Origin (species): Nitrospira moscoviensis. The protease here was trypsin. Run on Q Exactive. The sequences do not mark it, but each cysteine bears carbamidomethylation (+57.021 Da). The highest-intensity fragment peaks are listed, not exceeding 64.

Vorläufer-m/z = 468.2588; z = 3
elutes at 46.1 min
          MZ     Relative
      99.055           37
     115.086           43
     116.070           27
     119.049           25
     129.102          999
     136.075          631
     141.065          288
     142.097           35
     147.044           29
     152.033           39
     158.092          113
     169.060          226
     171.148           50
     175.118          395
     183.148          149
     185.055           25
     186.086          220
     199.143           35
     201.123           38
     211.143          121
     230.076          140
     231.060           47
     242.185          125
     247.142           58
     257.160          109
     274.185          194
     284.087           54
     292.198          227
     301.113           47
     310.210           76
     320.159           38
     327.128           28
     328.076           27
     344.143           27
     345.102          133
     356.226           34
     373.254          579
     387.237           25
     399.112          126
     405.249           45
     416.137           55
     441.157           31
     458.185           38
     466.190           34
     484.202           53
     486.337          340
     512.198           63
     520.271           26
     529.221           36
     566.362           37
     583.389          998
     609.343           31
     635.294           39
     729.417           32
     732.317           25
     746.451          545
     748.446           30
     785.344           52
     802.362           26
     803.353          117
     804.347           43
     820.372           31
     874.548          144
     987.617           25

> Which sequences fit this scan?
ANDDLKYPLVVR - 99%

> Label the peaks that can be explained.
[(175.118, "y1"), (274.185, "y2"), (373.254, "y3"), (486.337, "y4"), (583.389, "y5"), (292.198, "y5^2"), (746.451, "y6"), (874.548, "y7"), (609.343, "y10^2"), (186.086, "b2"), (301.113, "b3"), (416.137, "b4"), (529.221, "b5"), (820.372, "b7"), (257.160, "y2-17"), (356.226, "y3-17"), (566.362, "y5-17"), (729.417, "y6-17"), (169.060, "b2-17"), (284.087, "b3-17"), (399.112, "b4-17"), (512.198, "b5-17"), (320.159, "b6-18^2"), (802.362, "b7-18"), (803.353, "b7-17"), (158.092, "a2"), (171.148, "internal-VV-28"), (183.148, "internal-PL-28"), (199.143, "internal-VV"), (211.143, "internal-PL"), (230.076, "internal-ND"), (231.060, "internal-DD"), (242.185, "internal-LK"), (310.210, "internal-PLV"), (344.143, "internal-DDL"), (345.102, "internal-NDD"), (405.249, "internal-LKY"), (458.185, "internal-NDDL"), (520.271, "internal-DLKY"), (136.075, "imm Y")]

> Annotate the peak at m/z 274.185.
m/z 274.185 represents y2, namely the last 2 residues (VR), charge 1+.

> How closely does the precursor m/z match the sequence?
Using the theoretical m/z of 468.2611, one obtains an error of -5.0 ppm.

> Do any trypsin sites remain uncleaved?
The count is 1, after K6.